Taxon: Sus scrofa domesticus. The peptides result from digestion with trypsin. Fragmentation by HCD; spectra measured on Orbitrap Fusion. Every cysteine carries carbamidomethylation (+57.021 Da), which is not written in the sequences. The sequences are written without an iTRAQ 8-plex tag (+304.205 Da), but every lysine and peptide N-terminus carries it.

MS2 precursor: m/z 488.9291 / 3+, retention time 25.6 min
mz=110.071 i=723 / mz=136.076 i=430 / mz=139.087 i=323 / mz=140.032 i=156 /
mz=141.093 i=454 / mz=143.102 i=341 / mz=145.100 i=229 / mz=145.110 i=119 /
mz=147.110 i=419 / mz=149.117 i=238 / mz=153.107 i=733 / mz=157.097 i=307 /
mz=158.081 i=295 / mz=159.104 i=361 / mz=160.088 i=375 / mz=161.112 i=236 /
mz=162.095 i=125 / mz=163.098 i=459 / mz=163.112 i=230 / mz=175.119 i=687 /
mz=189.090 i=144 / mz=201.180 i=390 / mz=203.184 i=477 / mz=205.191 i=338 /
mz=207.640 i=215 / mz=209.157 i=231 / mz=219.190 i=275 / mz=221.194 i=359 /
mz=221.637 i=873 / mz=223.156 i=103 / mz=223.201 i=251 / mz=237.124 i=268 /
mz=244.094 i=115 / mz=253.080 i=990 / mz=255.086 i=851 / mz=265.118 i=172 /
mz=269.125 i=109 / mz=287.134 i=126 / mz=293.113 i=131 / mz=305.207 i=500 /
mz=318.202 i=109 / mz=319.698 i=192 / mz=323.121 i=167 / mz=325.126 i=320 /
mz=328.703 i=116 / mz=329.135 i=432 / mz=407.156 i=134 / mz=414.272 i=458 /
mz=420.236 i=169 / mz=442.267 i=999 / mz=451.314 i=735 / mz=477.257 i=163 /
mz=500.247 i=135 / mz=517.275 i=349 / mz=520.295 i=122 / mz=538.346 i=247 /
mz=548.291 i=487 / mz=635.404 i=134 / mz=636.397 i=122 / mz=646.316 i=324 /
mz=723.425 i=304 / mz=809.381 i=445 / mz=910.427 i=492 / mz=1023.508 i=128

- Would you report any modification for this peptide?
  No, none.

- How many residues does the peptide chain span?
  Residue count: 9.

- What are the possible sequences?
  HLTYENVER (99%)

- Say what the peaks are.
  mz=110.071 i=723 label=imm. H / mz=136.076 i=430 label=imm. Y / mz=139.087 i=323 label=none / mz=140.032 i=156 label=none /
mz=141.093 i=454 label=none / mz=143.102 i=341 label=none / mz=145.100 i=229 label=none / mz=145.110 i=119 label=none /
mz=147.110 i=419 label=none / mz=149.117 i=238 label=none / mz=153.107 i=733 label=none / mz=157.097 i=307 label=none /
mz=158.081 i=295 label=none / mz=159.104 i=361 label=none / mz=160.088 i=375 label=none / mz=161.112 i=236 label=none /
mz=162.095 i=125 label=none / mz=163.098 i=459 label=none / mz=163.112 i=230 label=none / mz=175.119 i=687 label=y1 /
mz=189.090 i=144 label=none / mz=201.180 i=390 label=none / mz=203.184 i=477 label=none / mz=205.191 i=338 label=none /
mz=207.640 i=215 label=none / mz=209.157 i=231 label=none / mz=219.190 i=275 label=none / mz=221.194 i=359 label=none /
mz=221.637 i=873 label=b1++ / mz=223.156 i=103 label=none / mz=223.201 i=251 label=none / mz=237.124 i=268 label=none /
mz=244.094 i=115 label=none / mz=253.080 i=990 label=none / mz=255.086 i=851 label=none / mz=265.118 i=172 label=none /
mz=269.125 i=109 label=none / mz=287.134 i=126 label=y2-NH3 / mz=293.113 i=131 label=none / mz=305.207 i=500 label=none /
mz=318.202 i=109 label=none / mz=319.698 i=192 label=b3-H2O++ / mz=323.121 i=167 label=none / mz=325.126 i=320 label=none /
mz=328.703 i=116 label=b3++ / mz=329.135 i=432 label=none / mz=407.156 i=134 label=internal YEN / mz=414.272 i=458 label=a1 /
mz=420.236 i=169 label=none / mz=442.267 i=999 label=b1 / mz=451.314 i=735 label=none / mz=477.257 i=163 label=none /
mz=500.247 i=135 label=y4-NH3 / mz=517.275 i=349 label=y4 / mz=520.295 i=122 label=none / mz=538.346 i=247 label=none /
mz=548.291 i=487 label=none / mz=635.404 i=134 label=none / mz=636.397 i=122 label=none / mz=646.316 i=324 label=y5 /
mz=723.425 i=304 label=none / mz=809.381 i=445 label=y6 / mz=910.427 i=492 label=y7 / mz=1023.508 i=128 label=y8

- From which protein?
  Ras-related protein Rab-11A (RAB11A, Q52NJ1), residues 96 to 104; it is shared, with other genes numbering 1.

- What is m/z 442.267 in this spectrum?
  The ion b1 gives the peak at m/z 442.267; it corresponds to the first residue (H), charge 1+.